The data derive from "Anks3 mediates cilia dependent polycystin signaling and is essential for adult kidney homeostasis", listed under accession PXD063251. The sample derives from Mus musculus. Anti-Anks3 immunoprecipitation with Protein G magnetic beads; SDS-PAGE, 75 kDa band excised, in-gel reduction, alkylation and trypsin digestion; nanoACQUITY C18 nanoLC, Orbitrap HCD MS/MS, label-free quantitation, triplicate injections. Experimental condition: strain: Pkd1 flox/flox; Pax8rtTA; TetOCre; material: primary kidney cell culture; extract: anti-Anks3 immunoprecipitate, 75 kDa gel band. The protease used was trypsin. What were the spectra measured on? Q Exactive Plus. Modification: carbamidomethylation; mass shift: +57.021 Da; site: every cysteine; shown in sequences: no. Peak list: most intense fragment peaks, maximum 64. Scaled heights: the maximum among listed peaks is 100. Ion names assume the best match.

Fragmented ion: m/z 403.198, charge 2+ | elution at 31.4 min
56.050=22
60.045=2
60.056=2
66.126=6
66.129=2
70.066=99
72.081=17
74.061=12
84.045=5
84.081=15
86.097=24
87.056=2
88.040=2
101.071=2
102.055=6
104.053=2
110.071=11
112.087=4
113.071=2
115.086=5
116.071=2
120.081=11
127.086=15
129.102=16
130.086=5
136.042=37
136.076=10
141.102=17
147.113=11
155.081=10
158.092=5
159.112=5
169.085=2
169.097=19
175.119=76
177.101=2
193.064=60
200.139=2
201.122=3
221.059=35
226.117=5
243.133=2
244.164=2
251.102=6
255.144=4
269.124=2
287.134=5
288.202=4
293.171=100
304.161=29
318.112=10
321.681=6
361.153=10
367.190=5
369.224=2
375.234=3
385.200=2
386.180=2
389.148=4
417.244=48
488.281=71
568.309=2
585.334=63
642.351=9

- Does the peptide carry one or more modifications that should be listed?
  Yes, the peptide is modified: dioxidation on M1.

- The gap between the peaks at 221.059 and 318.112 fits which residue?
  Observed difference: 97.053. Matching residue: proline (P). Residue mass: 97.053.

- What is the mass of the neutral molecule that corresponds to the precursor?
  804.381 Da, from (m/z − 1.00728) × 2.

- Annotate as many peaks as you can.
  P immonium (70.066); E-H2O immonium (84.045); L/I immonium (86.097); E immonium (102.055); M immonium (104.053); R-NH3 immonium (112.087); GP-CO internal (127.086); a(1) (136.042); PA-CO internal (141.102); GP internal (155.081); y(1)-NH3 (158.092); PA internal (169.097); y(1) (175.119); a(2) (193.064); b(2) (221.059); GPA internal (226.117); IE internal (243.133); y(2)-NH3 (287.134); y(5)^2 (293.171); y(2) (304.161); b(3) (318.112); y(6)^2 (321.681); a(4) (361.153); b(4) (389.148); y(3) (417.244); y(4) (488.281); y(5)-NH3 (568.309); y(5) (585.334); y(6) (642.351)

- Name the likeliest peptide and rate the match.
  M[+31.9898]GPAIER (0.90)

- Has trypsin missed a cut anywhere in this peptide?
  No site was missed.

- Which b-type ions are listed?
  b2, b3 and b4.

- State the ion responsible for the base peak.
  m/z 293.171 is identified as y(5)^2, representing the last 5 residues (PAIER), charge 2+.